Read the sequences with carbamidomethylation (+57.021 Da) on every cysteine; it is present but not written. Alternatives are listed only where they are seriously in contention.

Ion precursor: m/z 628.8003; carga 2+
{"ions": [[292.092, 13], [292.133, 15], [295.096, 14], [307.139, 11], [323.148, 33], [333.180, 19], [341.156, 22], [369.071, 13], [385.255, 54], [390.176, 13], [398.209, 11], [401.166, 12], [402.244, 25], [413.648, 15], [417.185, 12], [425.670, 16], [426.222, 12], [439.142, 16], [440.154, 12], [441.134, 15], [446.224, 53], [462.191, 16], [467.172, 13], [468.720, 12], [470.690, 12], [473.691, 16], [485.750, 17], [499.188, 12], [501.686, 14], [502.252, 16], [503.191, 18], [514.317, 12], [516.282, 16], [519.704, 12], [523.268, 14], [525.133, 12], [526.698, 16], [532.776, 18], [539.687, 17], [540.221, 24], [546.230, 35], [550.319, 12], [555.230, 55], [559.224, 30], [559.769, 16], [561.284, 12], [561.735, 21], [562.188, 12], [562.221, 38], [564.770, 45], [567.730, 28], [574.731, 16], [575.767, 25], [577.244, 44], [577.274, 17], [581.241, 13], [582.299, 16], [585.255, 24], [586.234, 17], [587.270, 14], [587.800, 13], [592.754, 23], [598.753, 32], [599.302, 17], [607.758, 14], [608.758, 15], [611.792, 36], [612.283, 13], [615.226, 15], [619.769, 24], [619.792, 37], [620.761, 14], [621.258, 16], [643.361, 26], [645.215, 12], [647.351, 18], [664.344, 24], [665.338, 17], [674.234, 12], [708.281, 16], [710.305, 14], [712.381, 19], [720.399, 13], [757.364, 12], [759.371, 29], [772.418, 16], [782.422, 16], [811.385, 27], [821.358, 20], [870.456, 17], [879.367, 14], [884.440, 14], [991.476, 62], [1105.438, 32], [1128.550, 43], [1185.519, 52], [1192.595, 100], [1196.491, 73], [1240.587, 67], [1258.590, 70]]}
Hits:
1. AGHGLLDM[Oxidation]PSDK	0.99
Modified residues: oxidation on M8
Molecular formula: C52H85N15O19S
Precursor mass error: -0.5 ppm
Backbone bonds with an ion: 7 of 11
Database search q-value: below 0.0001
Source protein: Peptidase, M16 family (CCNA_02721, A0A0H3CCX1)
Protein's organism: Caulobacter vibrioides
Explained peaks: 991.476 y(9); 446.224 y(4); 564.770 y(10)++; 1128.550 y(10); 619.792 precursor-H2O++; 323.148 b(4); 811.385 b(8); 664.344 b(7); 821.358 y(7); 532.776 y(10)-CH4SO++; 870.456 y(8)-CH4SO; 708.281 y(6)

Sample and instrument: Taxon: Caulobacter vibrioides NA1000. The enzyme used for digestion was trypsin. MS instrument: timsTOF Pro.